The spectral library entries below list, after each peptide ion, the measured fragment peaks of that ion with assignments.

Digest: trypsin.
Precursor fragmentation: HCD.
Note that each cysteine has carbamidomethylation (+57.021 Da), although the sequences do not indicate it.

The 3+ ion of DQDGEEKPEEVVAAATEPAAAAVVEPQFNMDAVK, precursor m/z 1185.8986
169.10|6 [PA internal]
171.11|3 [VA internal]
173.09|2 [AT internal]
214.12|3 [AAA internal]
226.12|18 [PQ internal]
226.15|3 [KP internal]
227.10|4 [PE internal]
240.13|29 [PAA internal]
244.09|4 [b2]
284.13|4
297.16|7
311.17|20 [PAAA internal]
355.16|4 [EPQ internal]
356.15|6 [PEE internal]
359.12|5 [b3]
382.21|20 [PAAAA internal]
481.28|19 [PAAAAV internal]
487.23|5 [PQFN internal]
525.26|4 [y9++]
554.28|6 [PEEVV internal]
579.24|6 [b10++]
580.35|5
624.84|4
625.32|8 [PEEVVA internal]
628.77|27 [b11++]
647.29|4
664.30|5
674.23|7 [b6]
677.32|7 [y6]
678.31|19 [b12++]
678.80|15
709.39|6
713.82|23 [b13++]
714.32|27
733.30|13 [PQFNMD internal]
749.34|21 [b14++]
785.37|6
824.40|8 [y7]
903.41|7
944.47|6
1032.47|6 [y9-NH3]
1049.51|100 [y9]
1062.59|7
1157.47|8 [b10]
1160.53|15 [y10-H2O]
1178.55|48 [y10]
1180.55|15 [b24-H2O++]
1256.53|22 [b11]
1277.62|68 [y11]
1305.64|17
1306.61|7
1307.64|8
1355.60|20 [b12]
1376.69|34 [y12]
1426.64|8 [b13]
1447.72|22 [y13]
1497.68|15 [b14]
1518.77|21 [y14]
1568.71|8 [b15]
1757.87|37 [y17]
1758.89|50
1798.81|27 [b17]
1799.78|26
3313.45|7
ID confidence: 99%

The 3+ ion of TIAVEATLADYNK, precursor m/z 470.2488
142.12|5
143.12|44 [AV-CO internal]
147.11|13 [y1]
157.13|7 [IA-CO internal]
171.11|22 [AV internal]
180.06|7
183.11|6
183.15|13
185.13|6 [IA internal]
187.07|5 [AD internal]
187.14|100 [a2]
197.09|9
201.12|78 [VE-CO internal]
203.10|13
211.14|7
215.14|27 [b2]
226.12|13
229.12|23 [VE internal]
231.10|6
238.12|3
243.10|49
244.13|13 [y2-NH3]
251.10|9 [DY-CO internal]
261.16|26 [y2]
268.17|7 [b3-H2O]
278.11|7 [YN internal]
279.10|6 [DY internal]
284.12|9
286.18|21 [b3]
300.16|19 [AVE internal]
350.13|5 [ADY internal]
351.20|7
356.18|8
369.22|3
379.20|9
383.19|9
385.24|10 [b4]
397.21|3
407.19|7 [y3-NH3]
424.22|27 [y3]
426.23|4
454.23|10
472.24|5
496.28|5 [b5-H2O]
498.34|27
510.25|3
514.29|7 [b5]
539.25|32 [y4]
539.32|3
567.31|6 [b6-H2O]
610.28|69 [y5]
650.35|5
657.31|7
668.36|7 [b7-H2O]
670.34|3
708.48|33
723.37|20 [y6]
754.32|3
771.35|18
824.42|8 [y7]
877.44|5 [y8-H2O]
895.45|5 [y8]
1006.48|6 [y9-H2O]
1024.50|4 [y9]
ID confidence: 99%

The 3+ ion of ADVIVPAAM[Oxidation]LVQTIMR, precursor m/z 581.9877
141.07|9
141.10|11 [PA-CO internal]
147.11|6
169.10|13 [PA internal]
169.13|6 [VP-CO internal]
173.36|5
175.12|9 [y1]
185.13|9
185.16|45 [VI-CO internal]
187.07|14 [b2]
192.18|6
197.13|5 [VP internal]
199.18|7
201.09|5
213.16|14 [VI internal]
240.13|36 [PAA internal]
244.16|67
247.82|6
248.25|5
249.16|13
277.16|7
286.14|100 [b3]
302.17|10
306.16|11 [y2]
308.18|7
319.18|8
328.19|9 [DVI internal]
387.17|32 [PAAM[Oxidation] internal]
399.23|36 [b4]
406.20|11
419.24|9 [y3]
500.26|11 [PAAM[Oxidation]L internal]
519.29|28
520.29|28 [y4]
571.33|8
575.27|10
591.84|10 [y11-CH4SO++]
595.30|7
615.33|11 [y11-NH3++]
623.84|42 [y11++]
624.33|57
631.34|9
648.35|82 [y5]
666.34|11
673.86|9
712.39|8
747.42|43 [y6]
760.43|11
775.35|49
859.48|13
860.50|55 [y7]
888.43|14
943.53|15
987.49|10
1014.57|28
1078.58|13 [y9]
1085.61|11 [y10-CH4SO]
1613.10|10
ID confidence: 99%

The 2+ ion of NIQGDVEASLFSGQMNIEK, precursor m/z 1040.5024
155.12|6
175.12|7
183.11|8
186.09|16 [QG internal]
200.14|100 [a2]
228.13|41 [b2]
240.13|14
258.14|14 [y2-H2O]
276.16|15 [y2]
284.09|7
301.11|38 [QGD internal]
327.17|8
339.17|6 [b3-NH3]
339.20|7
355.16|17
356.19|28 [b3]
371.23|6 [y3-H2O]
383.16|14
389.24|6 [y3]
424.19|6
503.28|21 [y4]
511.22|13 [b5-NH3]
528.24|21 [b5]
529.24|10
610.29|8 [b6-NH3]
627.31|15 [b6]
634.32|26 [y5]
661.33|16
674.40|13
675.40|18
742.87|6
756.36|6 [b7]
778.36|7
819.40|28 [y7]
863.46|6
906.43|62 [y8]
918.44|8 [y17-NH3++]
1053.50|67 [y9]
1111.53|21
1166.59|29 [y10]
1167.59|30 [y10 13C]
1224.59|6
1227.66|14
1253.62|58 [y11]
1273.66|18
1274.66|21
1321.67|13
1324.66|48 [y12]
1382.66|21
1383.68|14
1435.69|13 [y13-H2O]
1437.68|6
1453.69|44 [y13]
1454.72|36
1455.68|24
1482.73|7
1552.77|15 [y14]
1553.76|19
1707.84|6
1724.80|47 [y16]
1725.78|33
1726.82|21
1836.84|8
1853.92|10
ID confidence: 99%